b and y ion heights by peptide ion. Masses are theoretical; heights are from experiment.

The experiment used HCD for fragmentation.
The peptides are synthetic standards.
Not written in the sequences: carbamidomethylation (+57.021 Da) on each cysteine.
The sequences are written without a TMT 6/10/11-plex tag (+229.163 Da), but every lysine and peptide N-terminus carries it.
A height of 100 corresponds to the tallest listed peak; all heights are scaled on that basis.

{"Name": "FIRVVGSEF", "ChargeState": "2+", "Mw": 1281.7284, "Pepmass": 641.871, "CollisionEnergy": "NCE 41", "mass_to_charge": [166.086, 295.129, 373.250, 377.239, 422.784, 451.295, 490.323, 494.811, 559.332, 646.424, 745.492, 793.420, 844.561, 901.582, 906.504, 988.614], "h": [75, 4, 11, 100, 11, 21, 96, 25, 46, 18, 7, 21, 4, 7, 61, 14], "ion": ["y1", "y2", "b4++", "b1", "b5++", "b6++", "b2", "b7++", "b8++", "b3", "b4", "y7", "b5", "b6", "y8", "b7"]}

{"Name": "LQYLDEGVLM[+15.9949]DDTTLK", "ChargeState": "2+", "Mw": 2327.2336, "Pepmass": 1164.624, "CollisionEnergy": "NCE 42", "mass_to_charge": [343.254, 376.276, 471.313, 489.360, 590.407, 634.376, 691.455, 747.460, 806.482, 862.487, 921.509, 991.530, 1048.551, 1147.620, 1260.704], "h": [85, 68, 100, 34, 29, 45, 29, 17, 14, 48, 6, 13, 22, 9, 3], "ion": ["b1", "y1", "b2", "y2", "y3", "b3", "y4", "b4", "y5", "b5", "y6", "b6", "b7", "b8", "b9"]}

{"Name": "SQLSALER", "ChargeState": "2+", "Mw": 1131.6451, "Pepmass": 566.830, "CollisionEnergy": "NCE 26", "mass_to_charge": [175.119, 304.162, 317.202, 417.246, 445.261, 488.283, 575.315, 645.377, 688.399, 716.414, 816.457, 829.498, 958.541], "h": [100, 2, 14, 3, 12, 3, 10, 15, 9, 43, 13, 34, 76], "ion": ["y1", "y2", "b1", "y3", "b2", "y4", "y5", "b4", "y6", "b5", "y7", "b6", "b7"]}